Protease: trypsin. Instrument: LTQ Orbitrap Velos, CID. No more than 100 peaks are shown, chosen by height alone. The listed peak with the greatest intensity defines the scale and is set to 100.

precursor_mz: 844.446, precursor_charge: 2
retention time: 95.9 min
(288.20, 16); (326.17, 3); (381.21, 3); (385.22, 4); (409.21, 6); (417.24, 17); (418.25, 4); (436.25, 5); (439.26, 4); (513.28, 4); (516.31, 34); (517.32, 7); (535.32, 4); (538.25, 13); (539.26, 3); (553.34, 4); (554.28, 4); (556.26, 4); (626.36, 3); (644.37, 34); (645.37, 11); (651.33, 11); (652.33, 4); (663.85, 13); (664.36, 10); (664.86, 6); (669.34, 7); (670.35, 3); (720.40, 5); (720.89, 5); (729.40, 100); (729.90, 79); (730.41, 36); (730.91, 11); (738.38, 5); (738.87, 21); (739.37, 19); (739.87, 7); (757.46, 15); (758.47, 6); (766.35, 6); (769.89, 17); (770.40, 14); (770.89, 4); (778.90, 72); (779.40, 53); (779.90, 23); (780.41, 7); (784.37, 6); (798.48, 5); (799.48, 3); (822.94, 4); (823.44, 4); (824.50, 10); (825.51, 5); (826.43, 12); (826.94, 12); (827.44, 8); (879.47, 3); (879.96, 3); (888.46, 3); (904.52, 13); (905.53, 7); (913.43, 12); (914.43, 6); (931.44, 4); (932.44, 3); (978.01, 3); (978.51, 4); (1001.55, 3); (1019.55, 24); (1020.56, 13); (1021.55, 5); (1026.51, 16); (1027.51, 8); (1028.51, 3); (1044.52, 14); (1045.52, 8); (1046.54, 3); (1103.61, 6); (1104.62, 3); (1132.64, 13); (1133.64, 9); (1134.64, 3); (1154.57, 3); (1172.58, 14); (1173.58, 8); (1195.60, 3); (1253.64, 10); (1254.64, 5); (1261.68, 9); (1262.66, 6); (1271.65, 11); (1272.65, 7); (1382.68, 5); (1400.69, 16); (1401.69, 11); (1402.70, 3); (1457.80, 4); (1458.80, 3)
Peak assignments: y12 2+ = 729.40, y12 2+ isotope = 729.90, b13 2+ = 778.90, b13 2+ isotope = 779.40, y12 2+ 2nd isotope = 730.41, y5 = 644.37, y4 = 516.31, y8 = 1019.55, b13 2+ 2nd isotope = 779.90, y3 = 417.24, b13-H2O 2+ = 769.89, b12 = 1400.69, y2 = 288.20, b9-H2O = 1026.51, y6 = 757.46, b10 = 1172.58, b13-H2O 2+ isotope = 770.40, b9 = 1044.52, y9 = 1132.64, b5-H2O = 538.25, y8 isotope = 1020.56, y7 = 904.52, b8-H2O = 913.43, b12 isotope = 1401.69, y12 2+ 3rd isotope = 730.91, b11 = 1271.65, y5 isotope = 645.37, b6-H2O = 651.33, b11-H2O = 1253.64, y9 isotope = 1133.64, y10 = 1261.68, b9-H2O isotope = 1027.51, b10 isotope = 1173.58, b9 isotope = 1045.52, y4 isotope = 517.32, b13 2+ 3rd isotope = 780.41, y7 isotope = 905.53, b11 isotope = 1272.65, b6 = 669.34, b4-H2O = 409.21, b8-H2O isotope = 914.43, b7 = 784.37, y12-NH3 2+ = 720.89, b11-H2O isotope = 1254.64, y12-H2O 2+ = 720.40, b12-H2O = 1382.68, y8 2nd isotope = 1021.55, b13-H2O 2+ 2nd isotope = 770.89, y12 = 1457.80, internal VER = 385.22, internal PVEL = 439.26, b6-H2O isotope = 652.33, internal PVELD = 554.28, internal QVER = 513.28, b8 = 931.44, y3 isotope = 418.25, b5 = 556.26, internal PVE = 326.17, b12 2nd isotope = 1402.70, b5-H2O isotope = 539.26, y8-H2O = 1001.55, b6 isotope = 670.35, y9 2nd isotope = 1134.64, y5-H2O = 626.36, b8 isotope = 932.44, b10-H2O = 1154.57, b9-H2O 2nd isotope = 1028.51, y12 isotope = 1458.80
Best candidate: Q(deam)TPVELDFLQVERL 0.99
Modified residues: deamidation on Q1; Molecular formula: C76H122N18O25; Intensity explained: 82%; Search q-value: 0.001; Measured neutral mass: 1686.877 Da